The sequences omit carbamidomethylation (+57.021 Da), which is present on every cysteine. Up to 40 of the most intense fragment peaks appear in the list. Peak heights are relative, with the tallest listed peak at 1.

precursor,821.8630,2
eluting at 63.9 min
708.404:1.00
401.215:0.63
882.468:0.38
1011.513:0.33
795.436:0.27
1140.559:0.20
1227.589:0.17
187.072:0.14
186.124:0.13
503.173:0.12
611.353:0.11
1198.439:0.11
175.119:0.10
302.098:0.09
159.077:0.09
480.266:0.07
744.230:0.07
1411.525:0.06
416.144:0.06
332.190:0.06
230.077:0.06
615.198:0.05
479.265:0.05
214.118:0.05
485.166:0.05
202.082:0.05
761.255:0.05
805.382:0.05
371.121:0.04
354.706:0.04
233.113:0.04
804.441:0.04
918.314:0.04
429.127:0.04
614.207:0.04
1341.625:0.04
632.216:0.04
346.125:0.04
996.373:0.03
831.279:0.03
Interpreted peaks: 175.12 = y1 +R | 401.22 = y3 +PE | 611.35 = y5 +PL | 708.40 = y6 +P | 795.44 = y7 +S | 882.47 = y8 +S | 1011.51 = y9 +E | 1140.56 = y10 +E | 1227.59 = y11 +S | 1341.63 = y12 +N | 187.07 = b2 +DA | 302.10 = b3 +D | 416.14 = b4 +N | 503.17 = b5 +S | 632.22 = b6 +E | 761.26 = b7 +E | 485.17 = b5-18 | 614.21 = b6-18 | 744.23 = b7-17 | 159.08 = a2 | 202.08 = NS internal | 230.08 = DN internal | 346.13 = SEE internal
Top hit: DADNSEESSPPLPER, secure
Modifications: none
Calculated mass: 1641.7118 Da
Precursor mass error: -0.2 ppm
From protein: protein-tyrosine-phosphatase (PTPN12, A0A8V0YAF3)
Taxon: Gallus gallus
Neutral mass: 1641.711 Da
Order taken from the database: D1-A2, P11-L12, P13-E14

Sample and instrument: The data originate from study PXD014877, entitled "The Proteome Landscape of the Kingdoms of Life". Sample details: organism: Gallus gallus; fraction: high-pH fraction 7. The enzyme used for digestion was trypsin. Fragmentation by HCD; spectra measured on Q Exactive.